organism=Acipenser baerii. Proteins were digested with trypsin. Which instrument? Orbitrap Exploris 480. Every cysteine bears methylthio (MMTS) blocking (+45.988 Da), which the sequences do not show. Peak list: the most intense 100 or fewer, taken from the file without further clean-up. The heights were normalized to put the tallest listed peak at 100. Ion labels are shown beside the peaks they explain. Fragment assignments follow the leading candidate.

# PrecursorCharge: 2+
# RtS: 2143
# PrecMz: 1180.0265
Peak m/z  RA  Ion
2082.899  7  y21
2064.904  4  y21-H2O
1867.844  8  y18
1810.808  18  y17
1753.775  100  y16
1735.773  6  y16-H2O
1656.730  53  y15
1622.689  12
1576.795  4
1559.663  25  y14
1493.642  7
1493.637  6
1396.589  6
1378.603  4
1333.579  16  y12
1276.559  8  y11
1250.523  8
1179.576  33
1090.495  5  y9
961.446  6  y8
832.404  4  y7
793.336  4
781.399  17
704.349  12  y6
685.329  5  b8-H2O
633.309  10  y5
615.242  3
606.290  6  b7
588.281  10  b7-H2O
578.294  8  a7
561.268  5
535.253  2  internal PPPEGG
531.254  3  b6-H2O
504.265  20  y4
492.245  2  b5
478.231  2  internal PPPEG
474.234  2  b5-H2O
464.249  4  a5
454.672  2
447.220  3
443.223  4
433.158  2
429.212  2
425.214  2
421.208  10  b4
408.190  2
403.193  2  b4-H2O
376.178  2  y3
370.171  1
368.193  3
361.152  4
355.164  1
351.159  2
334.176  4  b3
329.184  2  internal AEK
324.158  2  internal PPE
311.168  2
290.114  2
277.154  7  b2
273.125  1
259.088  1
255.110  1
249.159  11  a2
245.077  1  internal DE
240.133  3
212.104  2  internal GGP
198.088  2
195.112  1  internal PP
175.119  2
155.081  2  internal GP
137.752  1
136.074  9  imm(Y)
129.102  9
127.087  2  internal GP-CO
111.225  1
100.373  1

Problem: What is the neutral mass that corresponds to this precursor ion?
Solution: First m/z − 1.00728, then × 2: 2358.038 Da.

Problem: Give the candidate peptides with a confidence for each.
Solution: LYGSAGGPPPEGGEEEQAEKDEL
ID confidence: 0.99

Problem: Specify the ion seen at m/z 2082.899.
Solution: The signal at m/z 2082.899 is annotated y21: the last 21 residues (GSAGGPPPEGGEEEQAEKDEL), charge 1+.

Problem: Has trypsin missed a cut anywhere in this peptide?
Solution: 1, located after K20.

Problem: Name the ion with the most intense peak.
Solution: The signal at m/z 1753.775 is annotated y16: the last 16 residues (PPPEGGEEEQAEKDEL), charge 1+.